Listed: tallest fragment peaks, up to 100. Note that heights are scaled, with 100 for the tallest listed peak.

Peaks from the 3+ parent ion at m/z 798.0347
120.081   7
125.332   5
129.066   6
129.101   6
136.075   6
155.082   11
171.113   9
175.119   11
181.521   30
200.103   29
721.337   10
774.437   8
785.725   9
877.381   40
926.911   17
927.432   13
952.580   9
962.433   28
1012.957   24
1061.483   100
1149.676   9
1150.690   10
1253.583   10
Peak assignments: y1 +R 175.12, y5 721.34, y15²⁺ 877.38, y16²⁺ +V 926.91, y17²⁺ +A 962.43, y18²⁺ +T 1012.96, y19²⁺ +P 1061.48, b2 +GA 129.07, b3 +A 200.10, int(AV) 171.11, immonium F 120.08
Leading candidate: GAAAPTAVGGERPFC[+57.0215]GGDSWSWR
Match confidence: 90%
Chemical formula: C104H150N32O32S
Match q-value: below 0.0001
From protein: Transmembrane protein (TGME49_293320, S8GVI5)

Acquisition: This sample is of Toxoplasma gondii ME49 origin. The sample: strain: ME49; extract: in-gel tryptic digest. The digestion used trypsin. For these measurements the instrument was Orbitrap Eclipse.